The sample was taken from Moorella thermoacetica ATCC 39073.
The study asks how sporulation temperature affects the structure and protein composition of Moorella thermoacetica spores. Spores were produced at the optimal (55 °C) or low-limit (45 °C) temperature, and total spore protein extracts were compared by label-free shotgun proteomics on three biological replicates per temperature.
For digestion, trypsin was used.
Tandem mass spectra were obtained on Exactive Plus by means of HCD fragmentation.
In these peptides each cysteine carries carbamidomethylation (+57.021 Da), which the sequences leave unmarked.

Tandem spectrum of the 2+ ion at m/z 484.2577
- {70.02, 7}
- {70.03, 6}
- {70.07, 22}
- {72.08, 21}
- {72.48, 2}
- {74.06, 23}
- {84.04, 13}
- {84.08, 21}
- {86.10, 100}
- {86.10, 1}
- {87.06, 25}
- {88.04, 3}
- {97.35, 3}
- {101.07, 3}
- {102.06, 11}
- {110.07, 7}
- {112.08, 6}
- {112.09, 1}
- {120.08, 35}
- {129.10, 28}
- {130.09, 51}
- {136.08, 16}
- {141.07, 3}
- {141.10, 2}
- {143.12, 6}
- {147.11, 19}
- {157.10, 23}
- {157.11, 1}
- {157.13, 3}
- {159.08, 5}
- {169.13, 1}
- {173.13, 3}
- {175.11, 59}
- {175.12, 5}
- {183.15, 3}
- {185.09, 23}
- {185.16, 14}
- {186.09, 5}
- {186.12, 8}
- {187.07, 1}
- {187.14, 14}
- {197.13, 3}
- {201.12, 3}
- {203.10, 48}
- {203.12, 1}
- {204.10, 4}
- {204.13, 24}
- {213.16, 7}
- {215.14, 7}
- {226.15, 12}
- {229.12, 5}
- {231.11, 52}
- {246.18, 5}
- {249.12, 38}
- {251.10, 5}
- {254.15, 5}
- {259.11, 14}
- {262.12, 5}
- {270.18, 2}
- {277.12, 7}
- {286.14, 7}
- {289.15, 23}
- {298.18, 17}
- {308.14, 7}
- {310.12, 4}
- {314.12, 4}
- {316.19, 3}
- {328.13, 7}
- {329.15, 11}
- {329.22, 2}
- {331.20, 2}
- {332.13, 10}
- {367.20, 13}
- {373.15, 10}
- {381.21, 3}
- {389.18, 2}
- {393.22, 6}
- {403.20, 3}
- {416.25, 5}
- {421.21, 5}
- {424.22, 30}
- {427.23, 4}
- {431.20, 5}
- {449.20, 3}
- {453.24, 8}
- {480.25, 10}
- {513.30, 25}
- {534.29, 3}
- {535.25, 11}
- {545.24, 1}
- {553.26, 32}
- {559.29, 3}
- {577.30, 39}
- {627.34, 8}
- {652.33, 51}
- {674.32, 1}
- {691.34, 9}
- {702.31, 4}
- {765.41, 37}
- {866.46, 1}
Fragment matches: imm. L/I (86.10), a2 (175.11), y1-17 (130.09), y6 (652.33), b2 (203.10), y7 (765.41), y5 (553.26), y4 (424.22), y1-18 (129.10), y2 (204.13), a1 (74.06), b2-18 (185.09), imm. V (72.08), imm. K-17 (84.08), y1 (147.11), b3-18 (298.18), imm. Y (136.08), internal-IV-28 (185.16), internal-TI-28 (187.14), y3 (367.20), imm. E-18 (84.04), y5-18 (535.25), imm. E (102.06), y2-18 (186.12), internal-IV (213.16), internal-VEG (286.14), internal-TI (215.14), internal-EG-28 (159.08), internal-VE (229.12), b2 isotope (204.10), internal-TI-18 (197.13), b3 (316.19), internal-VEGY (449.20), internal-VE-28 (201.12), y8 (866.46), internal-EG (187.07)
Putative peptide: TTIVEGYGK
Confidence: very high, 99%
PTMs: none
Molecular formula: C43H70N10O15
Monoisotopic mass: 966.5022 Da
Precursor error: -1.4 ppm
Explained intensity: 57%
Bonds covered: 8 of 8
Measured neutral mass: 966.501 Da
Order not shown by the fragments: none
Further peaks fit a co-eluting peptide: EFNPSM[Oxidation]VK/2 at m/z 484.23, with y2 (246.18), b2 (277.12), y3 (393.22), y4 (480.25), y5 (577.30), y6 (691.34)